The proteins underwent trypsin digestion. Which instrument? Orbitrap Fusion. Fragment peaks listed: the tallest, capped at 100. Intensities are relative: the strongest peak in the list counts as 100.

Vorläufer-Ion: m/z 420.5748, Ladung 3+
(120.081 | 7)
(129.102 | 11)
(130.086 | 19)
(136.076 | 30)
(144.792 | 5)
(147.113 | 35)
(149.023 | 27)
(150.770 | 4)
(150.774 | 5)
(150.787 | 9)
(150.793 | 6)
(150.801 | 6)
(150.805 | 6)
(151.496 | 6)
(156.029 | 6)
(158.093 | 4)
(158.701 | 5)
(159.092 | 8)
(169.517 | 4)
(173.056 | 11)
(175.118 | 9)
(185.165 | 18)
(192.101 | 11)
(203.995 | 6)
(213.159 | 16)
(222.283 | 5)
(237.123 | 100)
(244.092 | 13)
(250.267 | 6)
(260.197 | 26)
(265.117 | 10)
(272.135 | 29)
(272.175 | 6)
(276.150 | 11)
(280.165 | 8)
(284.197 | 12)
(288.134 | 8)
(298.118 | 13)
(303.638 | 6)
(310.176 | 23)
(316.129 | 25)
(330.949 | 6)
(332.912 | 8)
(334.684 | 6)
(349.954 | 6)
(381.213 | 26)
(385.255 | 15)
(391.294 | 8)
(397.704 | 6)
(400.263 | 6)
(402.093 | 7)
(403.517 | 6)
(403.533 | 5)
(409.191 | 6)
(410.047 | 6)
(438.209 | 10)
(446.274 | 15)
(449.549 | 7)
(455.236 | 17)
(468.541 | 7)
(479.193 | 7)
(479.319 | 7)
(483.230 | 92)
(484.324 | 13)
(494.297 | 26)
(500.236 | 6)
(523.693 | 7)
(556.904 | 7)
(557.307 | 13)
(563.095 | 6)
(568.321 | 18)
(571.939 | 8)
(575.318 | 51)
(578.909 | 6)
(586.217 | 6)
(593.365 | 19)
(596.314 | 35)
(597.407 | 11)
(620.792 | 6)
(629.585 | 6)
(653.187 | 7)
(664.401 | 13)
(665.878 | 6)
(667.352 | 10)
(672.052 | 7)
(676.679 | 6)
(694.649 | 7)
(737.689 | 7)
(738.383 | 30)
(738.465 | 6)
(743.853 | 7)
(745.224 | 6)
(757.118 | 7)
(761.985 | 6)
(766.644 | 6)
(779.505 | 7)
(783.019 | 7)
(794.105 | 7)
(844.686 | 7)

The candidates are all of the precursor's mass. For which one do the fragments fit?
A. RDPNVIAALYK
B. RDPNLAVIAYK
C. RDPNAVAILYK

(B)
Matched b and y ion counts: 7 for A, 11 for B and 6 for C.

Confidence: confident, 99%
Fragment annotation: 147.113 -> y1, 310.176 -> y2, 381.213 -> y3, 494.297 -> y4, 593.365 -> y5, 664.401 -> y6, 272.135 -> b2, 483.230 -> b4, 596.314 -> b5, 667.352 -> b6, 557.307 -> b10++, 129.102 -> y1-H2O, 130.086 -> y1-NH3, 455.236 -> a4, 568.321 -> a5, 284.197 -> internal LAV, 136.076 -> immonium Y